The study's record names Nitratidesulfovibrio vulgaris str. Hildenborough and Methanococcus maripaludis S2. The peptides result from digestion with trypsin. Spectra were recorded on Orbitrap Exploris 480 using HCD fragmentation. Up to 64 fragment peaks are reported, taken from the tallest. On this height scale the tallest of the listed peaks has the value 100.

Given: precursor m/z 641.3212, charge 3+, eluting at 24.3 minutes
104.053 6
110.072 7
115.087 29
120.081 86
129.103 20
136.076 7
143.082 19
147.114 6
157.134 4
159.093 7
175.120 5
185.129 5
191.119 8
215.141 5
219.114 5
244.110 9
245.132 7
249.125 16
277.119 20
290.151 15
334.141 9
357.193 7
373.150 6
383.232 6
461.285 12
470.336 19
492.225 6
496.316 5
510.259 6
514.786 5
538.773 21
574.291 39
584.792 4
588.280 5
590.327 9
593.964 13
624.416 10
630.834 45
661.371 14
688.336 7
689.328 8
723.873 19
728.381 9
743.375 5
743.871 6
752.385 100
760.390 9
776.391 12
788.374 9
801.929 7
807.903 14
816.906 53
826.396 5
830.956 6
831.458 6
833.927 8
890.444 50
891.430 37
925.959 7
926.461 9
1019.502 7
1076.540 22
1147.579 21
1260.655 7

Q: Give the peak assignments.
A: y1+ +K at 147.114; y4+ +ASR at 461.285; y5+ +E at 590.327; y6+ +A at 661.371; y7+ +D at 776.391; y8+ +D at 891.430; y9++ +K at 510.259; y10+ +G at 1076.540; y10++ at 538.773; y11+ +A at 1147.579; y11++ at 574.291; y12+ +L at 1260.655; y12++ at 630.834; y13++ +W at 723.873; y14++ +G at 752.385; y15++ +E at 816.906; y16++ +F at 890.444; y16+++ at 593.964; y17++ +A at 925.959; b2+ +AA at 143.082; b3+ +F at 290.151; y1-H2O+ at 129.103; y14-H2O++ at 743.375; y14-NH3++ at 743.871; y15-H2O++ at 807.903; a2+ at 115.087; internal-LA-CO at 157.134; internal-LA at 185.129; internal-AF-CO at 191.119; internal-AF at 219.114; internal-GW at 244.110; internal-FE-CO at 249.125; internal-FE at 277.119; internal-FEG at 334.141; internal-GWL at 357.193; internal-EGW at 373.150; immonium F at 120.081; immonium W at 159.093; y17++ iso1 at 926.461

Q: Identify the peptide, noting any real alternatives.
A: AAFEGWLAGKDDAEASRK, 0.99